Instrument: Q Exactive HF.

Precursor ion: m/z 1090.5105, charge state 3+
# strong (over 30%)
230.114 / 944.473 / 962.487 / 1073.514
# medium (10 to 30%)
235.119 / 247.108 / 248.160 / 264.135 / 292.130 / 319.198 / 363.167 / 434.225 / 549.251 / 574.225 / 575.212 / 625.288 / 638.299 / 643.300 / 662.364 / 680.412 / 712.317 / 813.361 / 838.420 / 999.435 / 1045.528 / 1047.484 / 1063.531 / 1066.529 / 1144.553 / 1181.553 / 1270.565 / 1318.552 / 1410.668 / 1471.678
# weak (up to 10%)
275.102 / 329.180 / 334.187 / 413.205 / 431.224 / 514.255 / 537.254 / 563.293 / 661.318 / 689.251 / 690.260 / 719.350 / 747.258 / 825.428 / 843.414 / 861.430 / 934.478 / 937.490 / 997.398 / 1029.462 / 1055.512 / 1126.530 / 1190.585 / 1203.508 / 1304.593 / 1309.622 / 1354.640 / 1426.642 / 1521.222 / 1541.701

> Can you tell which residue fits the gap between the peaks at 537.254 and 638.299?
The residue mass of threonine (T) is 101.048, which matches the gap of 101.045.

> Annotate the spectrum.
537.25	y4
638.30	y5
838.42	y7
937.49	y8
1066.53	y9
1181.55	y10
1309.62	y11
1410.67	y12
1541.70	y13
1304.59	y22++
230.11	b2
329.18	b3
563.29	b5
662.36	b6
825.43	b7
1144.55	b10
1126.53	b10-H2O
334.19	int VPH

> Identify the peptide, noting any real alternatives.
TQVPHVYTMSPTKEEMTQN[Deamidated]EVSITC[Carbamidomethyl]MVK
Assignment confidence: fairly confident
Other contenders: none

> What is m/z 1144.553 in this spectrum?
The annotation at m/z 1144.553 is b10, which stands for the first 10 residues (TQVPHVYTMS), charge 1+.